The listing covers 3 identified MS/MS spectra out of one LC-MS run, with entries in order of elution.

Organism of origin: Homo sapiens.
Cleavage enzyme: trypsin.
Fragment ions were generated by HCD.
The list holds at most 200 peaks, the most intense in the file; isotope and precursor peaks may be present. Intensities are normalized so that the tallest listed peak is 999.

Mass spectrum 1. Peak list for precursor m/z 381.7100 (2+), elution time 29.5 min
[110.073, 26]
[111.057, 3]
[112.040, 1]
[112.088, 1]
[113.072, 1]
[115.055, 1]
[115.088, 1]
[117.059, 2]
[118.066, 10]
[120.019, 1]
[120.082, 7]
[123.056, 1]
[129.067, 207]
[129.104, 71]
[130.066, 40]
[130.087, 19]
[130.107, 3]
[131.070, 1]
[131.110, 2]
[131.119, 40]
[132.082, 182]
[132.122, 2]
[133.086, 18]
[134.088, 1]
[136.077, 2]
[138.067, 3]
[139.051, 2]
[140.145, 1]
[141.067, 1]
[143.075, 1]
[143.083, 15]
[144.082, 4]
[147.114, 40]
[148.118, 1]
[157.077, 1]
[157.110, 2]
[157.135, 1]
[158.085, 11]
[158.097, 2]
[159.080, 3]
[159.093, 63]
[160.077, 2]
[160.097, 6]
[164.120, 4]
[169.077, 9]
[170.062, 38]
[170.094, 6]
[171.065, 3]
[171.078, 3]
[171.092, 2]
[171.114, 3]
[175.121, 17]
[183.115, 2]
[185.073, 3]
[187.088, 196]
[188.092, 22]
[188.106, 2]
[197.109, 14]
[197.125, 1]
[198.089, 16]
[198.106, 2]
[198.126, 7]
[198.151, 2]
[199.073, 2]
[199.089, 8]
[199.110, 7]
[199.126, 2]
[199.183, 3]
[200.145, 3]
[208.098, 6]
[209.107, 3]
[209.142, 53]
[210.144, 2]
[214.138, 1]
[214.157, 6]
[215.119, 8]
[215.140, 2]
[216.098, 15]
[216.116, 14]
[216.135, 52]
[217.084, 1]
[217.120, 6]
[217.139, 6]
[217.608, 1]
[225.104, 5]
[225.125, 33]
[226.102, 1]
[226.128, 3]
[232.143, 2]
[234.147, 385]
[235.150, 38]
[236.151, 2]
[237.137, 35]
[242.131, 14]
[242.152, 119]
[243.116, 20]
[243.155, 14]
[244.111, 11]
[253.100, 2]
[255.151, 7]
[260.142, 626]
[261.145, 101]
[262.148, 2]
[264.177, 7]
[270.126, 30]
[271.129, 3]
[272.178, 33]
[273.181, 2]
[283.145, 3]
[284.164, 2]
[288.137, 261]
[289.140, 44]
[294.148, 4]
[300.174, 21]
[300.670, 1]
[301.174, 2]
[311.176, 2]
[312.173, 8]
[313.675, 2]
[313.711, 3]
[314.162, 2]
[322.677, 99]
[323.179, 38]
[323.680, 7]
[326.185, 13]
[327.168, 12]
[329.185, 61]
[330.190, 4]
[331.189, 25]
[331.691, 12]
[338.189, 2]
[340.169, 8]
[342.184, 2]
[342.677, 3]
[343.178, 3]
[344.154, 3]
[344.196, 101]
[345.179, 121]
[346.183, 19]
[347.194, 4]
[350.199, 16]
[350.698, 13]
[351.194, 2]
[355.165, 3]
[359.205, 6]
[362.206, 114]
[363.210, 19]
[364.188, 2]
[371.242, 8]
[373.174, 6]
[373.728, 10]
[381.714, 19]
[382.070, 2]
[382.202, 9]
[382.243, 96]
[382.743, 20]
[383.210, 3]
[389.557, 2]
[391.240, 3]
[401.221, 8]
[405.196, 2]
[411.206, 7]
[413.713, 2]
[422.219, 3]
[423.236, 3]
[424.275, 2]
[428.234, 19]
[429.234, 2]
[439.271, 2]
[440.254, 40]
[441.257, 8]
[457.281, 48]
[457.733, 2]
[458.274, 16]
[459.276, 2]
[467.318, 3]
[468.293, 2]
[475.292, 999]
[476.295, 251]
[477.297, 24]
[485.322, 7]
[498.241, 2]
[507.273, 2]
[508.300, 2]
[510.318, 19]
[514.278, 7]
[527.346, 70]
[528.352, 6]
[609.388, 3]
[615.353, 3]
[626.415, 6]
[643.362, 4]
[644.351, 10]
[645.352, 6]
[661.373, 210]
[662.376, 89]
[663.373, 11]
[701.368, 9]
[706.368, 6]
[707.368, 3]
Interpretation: TWLQSK
Certainty: 90%
Peak identities: [(147.114, "y1"), (234.147, "y2"), (362.206, "y3"), (475.292, "y4"), (661.373, "y5"), (331.189, "y5++"), (288.137, "b2"), (401.221, "b3"), (129.104, "y1-H2O"), (130.087, "y1-NH3"), (216.135, "y2-H2O"), (344.196, "y3-H2O"), (345.179, "y3-NH3"), (457.281, "y4-H2O"), (643.362, "y5-H2O"), (644.351, "y5-NH3"), (322.677, "y5-NH3++"), (270.126, "b2-H2O"), (260.142, "a2"), (381.714, "precursor++"), (188.106, "QS-CO internal"), (198.089, "QS-H2O internal"), (214.157, "LQ-CO internal"), (216.098, "QS internal"), (242.152, "LQ internal"), (272.178, "WL-CO internal"), (300.174, "WL internal"), (311.176, "LQS-H2O internal"), (329.185, "LQS internal"), (428.234, "WLQ internal"), (159.093, "imm. W"), (130.107, "y1-H2O iso1"), (148.118, "y1 iso1"), (160.097, "imm. W iso1"), (217.139, "y2-H2O iso1"), (235.150, "y2 iso1"), (236.151, "y2 iso2"), (243.155, "LQ internal iso1"), (261.145, "a2 iso1"), (262.148, "a2 iso2"), (271.129, "b2-H2O iso1"), (273.181, "WL-CO internal iso1"), (289.140, "b2 iso1"), (301.174, "WL internal iso1"), (323.179, "y5-NH3++ iso1"), (323.680, "y5-NH3++ iso2"), (330.190, "LQS internal iso1"), (331.691, "y5++ iso1"), (346.183, "y3-NH3 iso1"), (363.210, "y3 iso1"), (429.234, "WLQ internal iso1"), (476.295, "y4 iso1"), (477.297, "y4 iso2"), (645.352, "y5-NH3 iso1"), (662.376, "y5 iso1"), (663.373, "y5 iso2")]

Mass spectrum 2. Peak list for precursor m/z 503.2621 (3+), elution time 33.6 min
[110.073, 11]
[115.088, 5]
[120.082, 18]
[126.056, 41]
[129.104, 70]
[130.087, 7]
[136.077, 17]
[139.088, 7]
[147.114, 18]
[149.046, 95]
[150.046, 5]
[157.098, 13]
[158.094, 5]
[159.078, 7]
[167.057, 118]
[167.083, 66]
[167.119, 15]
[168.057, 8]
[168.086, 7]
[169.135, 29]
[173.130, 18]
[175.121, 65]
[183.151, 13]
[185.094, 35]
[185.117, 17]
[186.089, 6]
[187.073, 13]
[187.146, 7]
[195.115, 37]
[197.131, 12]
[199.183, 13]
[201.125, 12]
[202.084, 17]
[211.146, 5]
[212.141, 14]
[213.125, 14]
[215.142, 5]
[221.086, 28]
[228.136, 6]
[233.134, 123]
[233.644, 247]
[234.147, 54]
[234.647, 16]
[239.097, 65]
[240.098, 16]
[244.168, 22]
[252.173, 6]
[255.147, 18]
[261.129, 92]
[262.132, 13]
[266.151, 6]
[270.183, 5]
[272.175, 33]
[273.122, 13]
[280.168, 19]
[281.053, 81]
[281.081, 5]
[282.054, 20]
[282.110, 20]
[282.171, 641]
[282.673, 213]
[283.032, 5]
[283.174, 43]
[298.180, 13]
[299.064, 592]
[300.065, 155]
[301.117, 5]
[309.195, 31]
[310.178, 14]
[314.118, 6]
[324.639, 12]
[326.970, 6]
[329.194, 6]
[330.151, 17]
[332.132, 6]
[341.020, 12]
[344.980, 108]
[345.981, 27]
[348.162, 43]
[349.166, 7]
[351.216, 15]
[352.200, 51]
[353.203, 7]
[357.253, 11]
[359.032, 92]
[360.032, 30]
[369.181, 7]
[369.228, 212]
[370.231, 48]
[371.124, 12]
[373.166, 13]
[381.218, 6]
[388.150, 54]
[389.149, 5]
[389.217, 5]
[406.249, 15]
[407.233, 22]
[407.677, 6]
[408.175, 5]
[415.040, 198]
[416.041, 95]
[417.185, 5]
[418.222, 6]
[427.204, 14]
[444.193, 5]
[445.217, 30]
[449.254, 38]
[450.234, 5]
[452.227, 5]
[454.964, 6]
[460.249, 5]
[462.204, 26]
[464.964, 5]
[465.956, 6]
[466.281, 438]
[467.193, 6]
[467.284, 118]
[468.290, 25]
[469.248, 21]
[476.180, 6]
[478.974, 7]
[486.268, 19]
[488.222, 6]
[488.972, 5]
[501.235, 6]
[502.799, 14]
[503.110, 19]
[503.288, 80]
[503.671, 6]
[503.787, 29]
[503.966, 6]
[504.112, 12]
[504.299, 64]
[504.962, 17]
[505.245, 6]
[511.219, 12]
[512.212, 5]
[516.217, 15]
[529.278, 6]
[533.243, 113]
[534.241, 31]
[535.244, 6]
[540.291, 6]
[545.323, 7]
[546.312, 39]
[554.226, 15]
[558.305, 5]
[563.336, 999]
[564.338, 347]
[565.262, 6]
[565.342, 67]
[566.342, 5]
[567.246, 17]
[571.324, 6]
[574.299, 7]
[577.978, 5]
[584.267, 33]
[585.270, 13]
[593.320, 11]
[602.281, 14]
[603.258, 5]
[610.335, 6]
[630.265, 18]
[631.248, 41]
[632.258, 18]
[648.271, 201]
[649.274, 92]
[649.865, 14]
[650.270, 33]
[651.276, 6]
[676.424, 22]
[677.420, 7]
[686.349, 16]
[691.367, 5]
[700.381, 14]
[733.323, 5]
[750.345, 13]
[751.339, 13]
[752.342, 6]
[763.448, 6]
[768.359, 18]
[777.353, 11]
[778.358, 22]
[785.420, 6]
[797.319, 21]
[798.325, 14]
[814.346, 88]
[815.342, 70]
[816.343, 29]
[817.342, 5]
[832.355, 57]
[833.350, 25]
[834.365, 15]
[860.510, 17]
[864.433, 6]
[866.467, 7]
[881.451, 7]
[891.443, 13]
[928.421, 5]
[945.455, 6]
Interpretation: M(+15.99)ISNADPSIPPPPR
Certainty: 99%
Peak identities: [(175.121, "y1"), (272.175, "y2"), (369.228, "y3"), (185.117, "y3++"), (466.281, "y4"), (233.644, "y4++"), (563.336, "y5"), (282.171, "y5++"), (676.424, "y6"), (763.448, "y7"), (860.510, "y8"), (261.129, "b2"), (348.162, "b3"), (462.204, "b4"), (533.243, "b5"), (648.271, "b6"), (832.355, "b8"), (158.094, "y1-NH3"), (255.147, "y2-NH3"), (351.216, "y3-H2O"), (352.200, "y3-NH3"), (449.254, "y4-NH3"), (546.312, "y5-NH3"), (197.131, "b2-CH4SO"), (330.151, "b3-H2O"), (444.193, "b4-H2O"), (469.248, "b5-CH4SO"), (516.217, "b5-NH3"), (630.265, "b6-H2O"), (631.248, "b6-NH3"), (768.359, "b8-CH4SO"), (814.346, "b8-H2O"), (928.421, "b9-NH3"), (233.134, "a2"), (505.245, "a5"), (157.098, "PS-CO internal"), (159.078, "AD-CO internal"), (167.083, "PS-H2O internal"), (167.119, "PP-CO internal"), (173.130, "IS-CO internal"), (183.151, "IP-CO internal"), (185.094, "PS internal"), (186.089, "NA internal"), (187.073, "AD internal"), (195.115, "PP internal"), (201.125, "IS internal"), (202.084, "SN internal"), (211.146, "IP internal"), (273.122, "SNA internal"), (280.168, "PSI-H2O internal"), (298.180, "PSI internal"), (301.117, "NAD internal"), (388.150, "SNAD internal"), (168.086, "PS-H2O internal iso1"), (234.147, "y4++ iso1"), (234.647, "y4++ iso2"), (262.132, "b2 iso1"), (282.673, "y5++ iso1"), (283.174, "y5++ iso2"), (349.166, "b3 iso1"), (353.203, "y3-NH3 iso1"), (370.231, "y3 iso1"), (467.284, "y4 iso1"), (468.290, "y4 iso2"), (564.338, "y5 iso1"), (565.342, "y5 iso2"), (566.342, "y5 iso3"), (632.258, "b6-NH3 iso1"), (649.274, "b6 iso1"), (815.342, "b8-H2O iso1"), (816.343, "b8-H2O iso2"), (817.342, "b8-H2O iso3")]

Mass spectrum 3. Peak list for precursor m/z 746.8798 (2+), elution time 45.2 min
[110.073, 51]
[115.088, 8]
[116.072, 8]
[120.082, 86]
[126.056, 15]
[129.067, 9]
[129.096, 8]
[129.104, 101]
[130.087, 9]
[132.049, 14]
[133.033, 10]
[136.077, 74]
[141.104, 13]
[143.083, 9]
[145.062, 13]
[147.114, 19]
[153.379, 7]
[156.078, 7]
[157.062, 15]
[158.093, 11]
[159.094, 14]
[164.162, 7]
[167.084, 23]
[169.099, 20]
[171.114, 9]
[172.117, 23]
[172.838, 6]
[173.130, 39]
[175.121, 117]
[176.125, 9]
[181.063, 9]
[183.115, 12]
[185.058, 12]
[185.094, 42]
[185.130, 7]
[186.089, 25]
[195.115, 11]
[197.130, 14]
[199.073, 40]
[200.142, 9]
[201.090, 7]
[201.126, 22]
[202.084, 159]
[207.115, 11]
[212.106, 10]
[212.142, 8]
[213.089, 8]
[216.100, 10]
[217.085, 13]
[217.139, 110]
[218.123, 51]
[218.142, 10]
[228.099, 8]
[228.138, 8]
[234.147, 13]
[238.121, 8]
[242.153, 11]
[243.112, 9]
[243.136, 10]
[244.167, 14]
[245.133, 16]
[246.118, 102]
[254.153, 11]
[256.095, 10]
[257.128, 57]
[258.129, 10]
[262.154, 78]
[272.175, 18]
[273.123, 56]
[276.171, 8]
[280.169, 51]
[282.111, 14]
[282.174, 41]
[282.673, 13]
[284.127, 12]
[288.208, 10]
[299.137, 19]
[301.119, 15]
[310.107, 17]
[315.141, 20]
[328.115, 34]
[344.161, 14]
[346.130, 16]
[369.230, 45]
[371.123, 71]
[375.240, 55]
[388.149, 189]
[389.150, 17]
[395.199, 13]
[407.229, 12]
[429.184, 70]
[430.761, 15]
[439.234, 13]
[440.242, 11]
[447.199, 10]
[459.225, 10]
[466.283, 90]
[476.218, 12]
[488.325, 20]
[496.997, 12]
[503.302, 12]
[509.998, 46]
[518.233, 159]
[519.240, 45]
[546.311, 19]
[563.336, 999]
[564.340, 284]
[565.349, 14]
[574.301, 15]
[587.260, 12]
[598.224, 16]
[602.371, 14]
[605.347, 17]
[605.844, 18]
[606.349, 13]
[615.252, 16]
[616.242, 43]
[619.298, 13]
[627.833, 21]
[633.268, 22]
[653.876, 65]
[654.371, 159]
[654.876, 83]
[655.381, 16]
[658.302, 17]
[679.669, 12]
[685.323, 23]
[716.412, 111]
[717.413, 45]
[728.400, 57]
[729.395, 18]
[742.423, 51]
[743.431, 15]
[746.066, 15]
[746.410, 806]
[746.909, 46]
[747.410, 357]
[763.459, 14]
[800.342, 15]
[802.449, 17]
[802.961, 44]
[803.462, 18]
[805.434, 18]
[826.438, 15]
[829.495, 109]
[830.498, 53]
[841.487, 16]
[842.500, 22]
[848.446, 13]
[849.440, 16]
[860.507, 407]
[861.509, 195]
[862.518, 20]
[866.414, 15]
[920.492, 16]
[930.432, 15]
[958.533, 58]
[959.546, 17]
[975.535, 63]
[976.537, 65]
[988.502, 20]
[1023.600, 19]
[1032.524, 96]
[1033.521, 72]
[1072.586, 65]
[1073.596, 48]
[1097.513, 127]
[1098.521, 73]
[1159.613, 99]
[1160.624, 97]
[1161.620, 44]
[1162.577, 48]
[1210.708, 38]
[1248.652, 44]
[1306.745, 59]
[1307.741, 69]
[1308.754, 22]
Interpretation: MISN(+0.98)ADPSIPPPPR
Certainty: 99%
Peak identities: [(175.121, "y1"), (272.175, "y2"), (369.230, "y3"), (466.283, "y4"), (563.336, "y5"), (763.459, "y7"), (860.507, "y8"), (430.761, "y8++"), (975.535, "y9"), (245.133, "b2"), (447.199, "b4"), (518.233, "b5"), (633.268, "b6"), (930.432, "b9"), (158.093, "y1-NH3"), (546.311, "y5-NH3"), (842.500, "y8-H2O"), (429.184, "b4-H2O"), (615.252, "b6-H2O"), (616.242, "b6-NH3"), (217.139, "a2"), (284.127, "ADP internal"), (176.125, "y1 iso1"), (218.142, "a2 iso1"), (519.240, "b5 iso1"), (564.340, "y5 iso1"), (565.349, "y5 iso2"), (861.509, "y8 iso1"), (862.518, "y8 iso2"), (976.537, "y9 iso1")]